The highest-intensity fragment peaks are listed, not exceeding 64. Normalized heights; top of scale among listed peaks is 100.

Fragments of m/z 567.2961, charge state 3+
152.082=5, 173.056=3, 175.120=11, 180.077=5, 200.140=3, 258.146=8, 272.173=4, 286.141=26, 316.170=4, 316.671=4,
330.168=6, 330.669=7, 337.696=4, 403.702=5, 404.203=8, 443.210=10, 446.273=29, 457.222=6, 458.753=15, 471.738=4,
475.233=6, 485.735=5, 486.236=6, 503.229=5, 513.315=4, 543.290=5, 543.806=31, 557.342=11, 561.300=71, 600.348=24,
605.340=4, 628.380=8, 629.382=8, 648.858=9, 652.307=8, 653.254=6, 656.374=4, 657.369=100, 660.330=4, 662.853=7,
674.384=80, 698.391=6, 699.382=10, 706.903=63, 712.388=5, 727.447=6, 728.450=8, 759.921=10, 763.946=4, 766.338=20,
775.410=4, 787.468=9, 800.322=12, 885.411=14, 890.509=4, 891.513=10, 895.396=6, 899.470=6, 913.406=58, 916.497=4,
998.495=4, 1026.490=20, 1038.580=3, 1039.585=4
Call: LPTHDSDFIIDTK[+42.0106]R
Est. probability: 90%
Formula: C75H118N20O25
Monoisotopic mass: 1698.8577 Da
Mass error: +5.2 ppm
Matched intensity: 40%
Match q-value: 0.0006
Organism: Saccharomyces cerevisiae
Assignments:
152.082=5 unassigned, 173.056=3 unassigned, 175.120=11 y1, 180.077=5 unassigned, 200.140=3 unassigned, 258.146=8 unassigned, 272.173=4 unassigned, 286.141=26 unassigned, 316.170=4 unassigned, 316.671=4 unassigned,
330.168=6 internal IDT, 330.669=7 unassigned, 337.696=4 y5++, 403.702=5 unassigned, 404.203=8 unassigned, 443.210=10 unassigned, 446.273=29 y3, 457.222=6 unassigned, 458.753=15 unassigned, 471.738=4 unassigned,
475.233=6 unassigned, 485.735=5 unassigned, 486.236=6 unassigned, 503.229=5 unassigned, 513.315=4 unassigned, 543.290=5 y4-H2O, 543.806=31 unassigned, 557.342=11 unassigned, 561.300=71 y4, 600.348=24 unassigned,
605.340=4 unassigned, 628.380=8 unassigned, 629.382=8 unassigned, 648.858=9 unassigned, 652.307=8 unassigned, 653.254=6 internal PTHDSD, 656.374=4 y5-H2O, 657.369=100 unassigned, 660.330=4 unassigned, 662.853=7 unassigned,
674.384=80 y5, 698.391=6 unassigned, 699.382=10 unassigned, 706.903=63 unassigned, 712.388=5 unassigned, 727.447=6 unassigned, 728.450=8 unassigned, 759.921=10 unassigned, 763.946=4 unassigned, 766.338=20 b7,
775.410=4 unassigned, 787.468=9 y6, 800.322=12 unassigned, 885.411=14 a8, 890.509=4 unassigned, 891.513=10 unassigned, 895.396=6 b8-H2O, 899.470=6 unassigned, 913.406=58 b8, 916.497=4 unassigned,
998.495=4 a9, 1026.490=20 b9, 1038.580=3 unassigned, 1039.585=4 unassigned

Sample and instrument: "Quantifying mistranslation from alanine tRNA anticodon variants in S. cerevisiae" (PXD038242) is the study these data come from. In terms of species, the sample is from Saccharomyces cerevisiae. Recorded for this sample: material: cells; medium: medium lacking leucine and uracil. Digestion: trypsin. Run on Orbitrap Eclipse, fragmented with HCD.